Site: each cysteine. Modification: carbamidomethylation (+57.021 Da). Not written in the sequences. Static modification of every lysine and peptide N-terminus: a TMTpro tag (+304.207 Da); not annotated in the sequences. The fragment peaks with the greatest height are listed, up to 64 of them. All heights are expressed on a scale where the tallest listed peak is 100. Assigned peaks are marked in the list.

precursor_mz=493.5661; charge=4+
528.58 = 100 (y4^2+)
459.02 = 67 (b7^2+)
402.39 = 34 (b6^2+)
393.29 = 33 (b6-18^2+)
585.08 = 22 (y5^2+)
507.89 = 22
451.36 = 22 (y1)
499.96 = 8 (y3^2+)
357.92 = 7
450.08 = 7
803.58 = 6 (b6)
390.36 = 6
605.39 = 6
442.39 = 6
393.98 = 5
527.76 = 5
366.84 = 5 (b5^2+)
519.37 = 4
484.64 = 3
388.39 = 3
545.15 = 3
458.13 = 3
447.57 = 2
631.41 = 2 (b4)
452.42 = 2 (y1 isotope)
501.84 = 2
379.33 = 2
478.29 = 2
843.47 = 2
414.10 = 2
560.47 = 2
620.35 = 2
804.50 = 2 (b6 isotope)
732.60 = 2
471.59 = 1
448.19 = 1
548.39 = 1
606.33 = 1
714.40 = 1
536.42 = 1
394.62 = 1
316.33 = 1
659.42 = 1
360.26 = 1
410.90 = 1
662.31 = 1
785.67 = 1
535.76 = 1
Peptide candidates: {"AALATALGDKK": "very high, 99%"}
Mods: only the fixed ones | Precursor mass error: +0.4 ppm | Intensity explained: 73% | Bond coverage: 6 of 10 | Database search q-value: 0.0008 | Protein: Lamin-B1 (Lmnb1, P14733) | Location: 148-158 | Species: Mus musculus | Neutral mass: 1970.235 Da | Peptide ends: one end was not made by the enzyme | Residues the ladder does not order: A1-A4, D9-K10

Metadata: Sample species: Mus musculus. Proteolytic enzyme: trypsin. Spectra were acquired by CID fragmentation; the instrument was Orbitrap Eclipse. Fragment masses are of low resolution, good to about 0.5 m/z.